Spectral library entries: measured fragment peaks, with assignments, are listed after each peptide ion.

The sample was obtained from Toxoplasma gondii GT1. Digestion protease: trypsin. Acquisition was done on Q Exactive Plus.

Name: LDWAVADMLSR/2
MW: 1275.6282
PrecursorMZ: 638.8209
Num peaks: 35
95.12 7
116.08 6
117.10 14
120.08 68
129.10 24
130.06 9
130.09 8
130.58 7
136.08 45
146.79 7
159.09 100 immonium W
175.12 28 y1
179.97 6
187.14 7
211.11 13 b2-H2O
223.22 8
228.13 29
245.13 9 ML internal
258.12 13 WA internal
373.15 11 DWA internal
415.19 16 b3
506.27 38 y4
506.68 8
621.29 32 y5
644.39 28
683.85 8
692.34 74 y6
744.34 10
757.47 13
759.87 9
791.41 79 y7
862.43 43 y8
920.53 16
1049.56 44
1156.15 8
Confidence: 0.99